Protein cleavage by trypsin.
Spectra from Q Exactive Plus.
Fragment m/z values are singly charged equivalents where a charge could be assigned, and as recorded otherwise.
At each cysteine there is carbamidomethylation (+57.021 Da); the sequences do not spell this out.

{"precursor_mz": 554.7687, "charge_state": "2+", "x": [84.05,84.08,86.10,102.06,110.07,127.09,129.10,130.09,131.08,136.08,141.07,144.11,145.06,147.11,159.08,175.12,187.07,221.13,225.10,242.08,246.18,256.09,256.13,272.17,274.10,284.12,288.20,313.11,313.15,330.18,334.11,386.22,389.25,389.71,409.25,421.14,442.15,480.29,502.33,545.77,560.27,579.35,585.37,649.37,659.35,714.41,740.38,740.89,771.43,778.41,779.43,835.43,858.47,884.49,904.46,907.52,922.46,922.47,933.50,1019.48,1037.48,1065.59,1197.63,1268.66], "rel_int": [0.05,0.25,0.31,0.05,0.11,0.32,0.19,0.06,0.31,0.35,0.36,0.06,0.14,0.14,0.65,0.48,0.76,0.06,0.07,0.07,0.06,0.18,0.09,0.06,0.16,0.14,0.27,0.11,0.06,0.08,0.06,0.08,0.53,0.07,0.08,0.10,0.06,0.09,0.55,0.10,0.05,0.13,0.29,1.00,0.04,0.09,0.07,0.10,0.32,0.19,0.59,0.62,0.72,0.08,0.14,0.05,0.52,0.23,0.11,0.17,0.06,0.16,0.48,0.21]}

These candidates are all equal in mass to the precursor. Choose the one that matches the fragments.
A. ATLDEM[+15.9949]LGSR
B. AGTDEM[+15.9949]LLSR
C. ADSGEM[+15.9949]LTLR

ADSGEM[+15.9949]LTLR, candidate C. The b and y ion matches total 2 for A, 2 for B and 12 for C.

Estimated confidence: secure
Assignments: imm. E-H2O = 84.05, imm. L/I = 86.10, imm. E = 102.06, internal SG = 145.06, a2 = 159.08, y1 = 175.12, b2 = 187.07, b3-H2O = 256.09, b3 = 274.10, y2 = 288.20, b4-H2O = 313.11, internal GEM[+15.9949] = 334.11, y3 = 389.25, y6++ = 389.71, internal SGEM[+15.9949] = 421.14, b5-H2O = 442.15, y4 = 502.33, y5-CH4SO = 585.37, y5 = 649.37, y6-CH4SO = 714.41, y7-CH4SO = 771.43, y6 = 778.41, y7 = 835.43, y8-CH4SO = 858.47, y8-H2O = 904.46, y8 = 922.46, y9-H2O = 1019.48, y9 = 1037.48